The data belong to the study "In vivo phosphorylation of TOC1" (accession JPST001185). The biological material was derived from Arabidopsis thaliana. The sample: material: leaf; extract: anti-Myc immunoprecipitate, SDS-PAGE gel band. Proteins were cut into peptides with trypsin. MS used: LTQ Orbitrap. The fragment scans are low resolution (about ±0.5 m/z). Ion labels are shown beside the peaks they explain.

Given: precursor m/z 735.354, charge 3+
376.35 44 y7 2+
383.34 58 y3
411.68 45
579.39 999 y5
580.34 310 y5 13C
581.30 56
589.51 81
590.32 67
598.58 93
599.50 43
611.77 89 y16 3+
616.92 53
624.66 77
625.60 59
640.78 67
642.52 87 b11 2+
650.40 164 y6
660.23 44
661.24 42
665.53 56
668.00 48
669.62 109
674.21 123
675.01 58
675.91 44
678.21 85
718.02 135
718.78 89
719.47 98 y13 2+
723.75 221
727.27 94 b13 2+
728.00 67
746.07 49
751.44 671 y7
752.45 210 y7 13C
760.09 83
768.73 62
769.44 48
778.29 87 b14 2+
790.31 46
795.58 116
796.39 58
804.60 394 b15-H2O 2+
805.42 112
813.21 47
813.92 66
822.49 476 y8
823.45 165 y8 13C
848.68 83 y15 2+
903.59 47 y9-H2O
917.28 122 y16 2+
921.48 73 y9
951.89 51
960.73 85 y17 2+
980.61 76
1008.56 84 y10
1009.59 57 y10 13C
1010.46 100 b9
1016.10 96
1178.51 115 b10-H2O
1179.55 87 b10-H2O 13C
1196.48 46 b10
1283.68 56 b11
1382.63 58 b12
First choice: GNLSHQ(deam)ENEWSVATAPVHAR
Estimated confidence: 0.45
Runners-up: GNLSHQEN(deam)EWSVATAPVHAR (prob. 0.40); GN(deam)LSHQENEWSVATAPVHAR (prob. 0.10)
Protein: Two-component response regulator-like APRR1 (APRR1, Q9LKL2) | Protein positions: 191-210 | Observed mass: 2203.040 Da